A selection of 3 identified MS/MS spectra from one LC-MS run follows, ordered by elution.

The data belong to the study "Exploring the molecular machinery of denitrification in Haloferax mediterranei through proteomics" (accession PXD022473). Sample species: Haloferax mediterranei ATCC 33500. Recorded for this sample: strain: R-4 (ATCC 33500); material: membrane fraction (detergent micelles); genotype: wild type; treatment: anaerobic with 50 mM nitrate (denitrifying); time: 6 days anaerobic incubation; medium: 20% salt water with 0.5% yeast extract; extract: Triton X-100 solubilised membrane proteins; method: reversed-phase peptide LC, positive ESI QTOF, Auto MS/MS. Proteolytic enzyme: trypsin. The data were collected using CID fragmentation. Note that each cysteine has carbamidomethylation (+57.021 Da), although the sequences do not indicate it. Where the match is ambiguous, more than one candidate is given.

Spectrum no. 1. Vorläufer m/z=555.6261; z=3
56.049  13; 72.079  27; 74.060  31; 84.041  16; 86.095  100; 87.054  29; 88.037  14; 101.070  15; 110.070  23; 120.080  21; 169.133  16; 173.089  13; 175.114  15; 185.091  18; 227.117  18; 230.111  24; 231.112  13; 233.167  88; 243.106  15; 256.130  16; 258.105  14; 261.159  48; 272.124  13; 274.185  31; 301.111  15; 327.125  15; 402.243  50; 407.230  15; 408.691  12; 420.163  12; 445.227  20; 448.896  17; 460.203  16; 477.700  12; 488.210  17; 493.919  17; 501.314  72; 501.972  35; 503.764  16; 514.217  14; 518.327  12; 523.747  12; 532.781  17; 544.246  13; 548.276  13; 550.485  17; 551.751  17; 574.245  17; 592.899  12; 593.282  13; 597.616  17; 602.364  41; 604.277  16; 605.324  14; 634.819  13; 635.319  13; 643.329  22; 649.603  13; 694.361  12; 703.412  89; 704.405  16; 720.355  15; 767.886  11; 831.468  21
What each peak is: y_2 (274.185); y_3 (402.243); y_4 (501.314); y_5 (602.364); y_6 (703.412); y_7 (831.468); b_2 (261.159); b_6 (605.324); b_7 (720.355); y_7-H2O²⁺ (407.230); y_12-H2O²⁺ (643.329); y_14-NH3²⁺ (767.886); a_2 (233.167); int. QT (230.111); int. ADN (301.111); immonium V (72.079); immonium T (74.060); immonium L/I (86.095); immonium N (87.054); immonium Q (101.070); immonium F (120.080)
Peptide matches:
- IFTTAADNQTTVQVR (firm, 99%)
PTMs: none
Calculated mass: 1663.8529 Da
Protein match: Chaperone protein DnaK (dnaK, Q9HHB9)
Measured neutral mass: 1663.856 Da

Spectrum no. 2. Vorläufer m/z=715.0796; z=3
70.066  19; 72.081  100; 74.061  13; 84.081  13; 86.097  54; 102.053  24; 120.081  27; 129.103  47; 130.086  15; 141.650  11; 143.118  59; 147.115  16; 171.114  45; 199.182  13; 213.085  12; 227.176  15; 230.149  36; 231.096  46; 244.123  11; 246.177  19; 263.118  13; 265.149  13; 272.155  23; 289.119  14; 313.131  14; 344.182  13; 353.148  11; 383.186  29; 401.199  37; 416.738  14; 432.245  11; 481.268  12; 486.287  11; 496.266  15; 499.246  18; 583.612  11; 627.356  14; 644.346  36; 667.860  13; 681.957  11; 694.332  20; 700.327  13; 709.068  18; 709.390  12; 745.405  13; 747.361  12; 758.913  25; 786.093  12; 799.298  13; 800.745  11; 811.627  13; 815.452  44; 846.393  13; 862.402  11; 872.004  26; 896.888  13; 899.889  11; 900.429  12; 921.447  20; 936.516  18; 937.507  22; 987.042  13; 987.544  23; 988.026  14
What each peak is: y_1 (147.115); y_1²⁺ (74.061); y_2 (246.177); y_4 (432.245); y_6 (694.332); y_8 (921.447); y_12²⁺ (644.346); y_14²⁺ (758.913); y_15²⁺ (815.452); y_16²⁺ (872.004); y_17²⁺ (936.516); y_18²⁺ (987.042); b_2 (171.114); b_3 (272.155); b_4 (401.199); b_6 (627.356); y_1-NH3 (130.086); y_3-NH3 (344.182); b_4-H2O (383.186); b_5-H2O (496.266); a_2 (143.118); p-H2O³⁺ (709.068); p-NH3³⁺ (709.390); int. TE-H2O (213.085); int. TK (230.149); int. TE (231.096); immonium P (70.066); immonium V (72.081); immonium K-NH3 (84.081); immonium L/I (86.097); immonium E (102.053); immonium F (120.081); y_18²⁺ M+1 (987.544)
Peptide matches:
- GITELITKPGLVNLDFADVK (good, 90%)
PTMs: none
Calculated mass: 2142.1936 Da
Protein match: Cell division protein FtsZ (ftsZ, Q9V2S6)
Measured neutral mass: 2142.217 Da

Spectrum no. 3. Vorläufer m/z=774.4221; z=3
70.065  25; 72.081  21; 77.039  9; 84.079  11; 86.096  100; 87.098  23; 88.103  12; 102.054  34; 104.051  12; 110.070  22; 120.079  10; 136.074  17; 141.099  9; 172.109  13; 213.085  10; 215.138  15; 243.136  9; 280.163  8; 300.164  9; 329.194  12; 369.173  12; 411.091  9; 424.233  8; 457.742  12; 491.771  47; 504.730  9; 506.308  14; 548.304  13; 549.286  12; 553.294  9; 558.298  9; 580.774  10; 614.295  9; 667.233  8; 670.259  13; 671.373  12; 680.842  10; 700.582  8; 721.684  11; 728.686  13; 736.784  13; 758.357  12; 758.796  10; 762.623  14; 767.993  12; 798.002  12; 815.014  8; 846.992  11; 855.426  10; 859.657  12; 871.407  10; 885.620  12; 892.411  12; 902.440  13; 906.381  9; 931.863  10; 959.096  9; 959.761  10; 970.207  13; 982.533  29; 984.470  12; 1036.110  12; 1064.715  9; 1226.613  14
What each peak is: y_3 (329.194); y_5 (558.298); y_6 (671.373); y_9 (982.533); y_9²⁺ (491.771); y_10²⁺ (548.304); b_2 (243.136); b_9 (984.470); b_11 (1226.613); a_2 (215.138); int. PDVIQ (553.294); immonium P (70.065); immonium V (72.081); immonium L/I (86.096); immonium E (102.054); immonium L/I M+1 (87.098)
Peptide matches:
- LEALEALDELELPDVIQTPGR (good, 90%)
PTMs: none
Calculated mass: 2320.2162 Da
Protein match: ABC transporter permease (sufB, I3R2U1)
Measured neutral mass: 2320.244 Da